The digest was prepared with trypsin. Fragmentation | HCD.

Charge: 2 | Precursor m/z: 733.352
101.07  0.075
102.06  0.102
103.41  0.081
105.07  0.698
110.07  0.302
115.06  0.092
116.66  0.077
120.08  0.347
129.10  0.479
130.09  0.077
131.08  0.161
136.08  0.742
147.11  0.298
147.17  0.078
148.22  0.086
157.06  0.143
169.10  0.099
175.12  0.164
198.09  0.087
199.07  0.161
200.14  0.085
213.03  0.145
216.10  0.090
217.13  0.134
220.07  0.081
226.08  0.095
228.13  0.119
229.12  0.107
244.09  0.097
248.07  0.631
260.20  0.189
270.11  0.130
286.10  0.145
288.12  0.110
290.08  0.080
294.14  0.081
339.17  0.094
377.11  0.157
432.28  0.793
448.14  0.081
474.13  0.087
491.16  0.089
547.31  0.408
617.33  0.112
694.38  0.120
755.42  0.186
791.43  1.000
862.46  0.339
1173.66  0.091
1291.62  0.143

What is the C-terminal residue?
Lysine (K).

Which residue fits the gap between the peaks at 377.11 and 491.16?
For a gap of 114.05, the match is asparagine (N), with residue mass 114.04.

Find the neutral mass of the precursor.
Neutral mass = 2 × (m/z − 1.00728) = 1464.689 Da.

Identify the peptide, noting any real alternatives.
SC[+57.0215]ENLAPFN[+0.9840]TALK, very high

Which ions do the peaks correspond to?
102.06 is E immonium; 120.08 is F immonium; 129.10 is y1-H2O; 130.09 is y1-NH3; 147.11 is y1; 169.10 is internal AP; 200.14 is internal NL-CO; 216.10 is internal EN-CO; 220.07 is a2; 226.08 is internal EN-H2O; 228.13 is internal NL; 244.09 is internal EN; 248.07 is b2; 260.20 is y2; 270.11 is internal N[+0.9840]TA-H2O; 288.12 is internal N[+0.9840]TA; 290.08 is internal C[+57.0215]E; 377.11 is b3; 432.28 is y4; 474.13 is b4-NH3; 491.16 is b4; 547.31 is y5; 694.38 is y6; 791.43 is y7